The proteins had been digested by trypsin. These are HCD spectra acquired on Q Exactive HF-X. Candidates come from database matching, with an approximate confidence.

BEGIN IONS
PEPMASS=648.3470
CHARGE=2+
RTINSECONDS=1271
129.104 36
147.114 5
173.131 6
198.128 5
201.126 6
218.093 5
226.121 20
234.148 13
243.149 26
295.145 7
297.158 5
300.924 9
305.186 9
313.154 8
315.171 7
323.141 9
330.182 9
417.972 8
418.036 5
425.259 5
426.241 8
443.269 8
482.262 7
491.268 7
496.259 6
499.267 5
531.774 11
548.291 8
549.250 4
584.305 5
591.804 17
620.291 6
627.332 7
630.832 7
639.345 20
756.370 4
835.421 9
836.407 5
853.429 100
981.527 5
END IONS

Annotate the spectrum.
y1-H2O 129.104, y1 147.114, a2 173.131, b2 201.126, y2 234.148, internal NK 243.149, b3-H2O 297.158, y3 305.186, b3 315.171, internal SNK 330.182, b4-H2O 425.259, b4-NH3 426.241, b4 443.269, y9-H2O^2 482.262, y9^2 491.268, b9^2 496.259, y5 499.267, b10^2 531.774, y10^2 548.291, internal PEQGH 549.250, y11^2 591.804, internal PEQGHA 620.291, y6 627.332, p-H2O^2 639.345, y7 756.370, y8-H2O 835.421, y8-NH3 836.407, y8 853.429, y9 981.527

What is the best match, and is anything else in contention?
LSNKPEQGHASK (high)

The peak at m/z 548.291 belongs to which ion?
m/z 548.291 is assigned as y10^2, that is, the last 10 residues (NKPEQGHASK), charge 2+.

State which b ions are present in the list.
b2, b3, b4, b9 and b10.

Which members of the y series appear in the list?
y1, y2, y3, y5, y6, y7, y8, y9, y10 and y11.

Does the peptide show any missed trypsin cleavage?
No missed cleavages.